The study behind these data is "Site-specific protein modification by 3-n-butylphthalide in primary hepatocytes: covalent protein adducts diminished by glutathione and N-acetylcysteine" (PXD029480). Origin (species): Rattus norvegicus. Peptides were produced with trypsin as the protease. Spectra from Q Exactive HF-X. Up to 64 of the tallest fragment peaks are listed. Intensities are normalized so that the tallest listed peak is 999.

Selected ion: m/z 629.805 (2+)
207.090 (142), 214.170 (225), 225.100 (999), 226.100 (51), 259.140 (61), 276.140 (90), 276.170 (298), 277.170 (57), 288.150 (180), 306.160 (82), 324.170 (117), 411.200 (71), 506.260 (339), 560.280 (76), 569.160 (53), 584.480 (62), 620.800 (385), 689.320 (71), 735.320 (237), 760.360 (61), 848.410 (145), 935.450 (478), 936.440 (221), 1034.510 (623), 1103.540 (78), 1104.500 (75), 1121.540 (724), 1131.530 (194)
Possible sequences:
1) HSVSLNDTETR, 0.99
Elemental formula: C50H83N17O21
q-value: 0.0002
From protein: Vesicle-associated membrane protein-associated protein A (Vapa, Q9Z270)
Protein positions: 163-173
Specificity: one end was not made by the enzyme
Order taken from the database: N6-D7, T8-E9, T10-R11
Fragment ions:
  225.10 b2
  1121.54 y10
  1034.51 y9
  935.45 y8
  620.80 prec-H2O 2+
  506.26 y4
  276.17 y2
  735.32 y6
  848.41 y7
  207.09 b2-H2O
  324.17 b3
  306.16 b3-H2O
  1103.54 y10-H2O
  1104.50 y10-NH3
  411.20 b4
  259.14 y2-NH3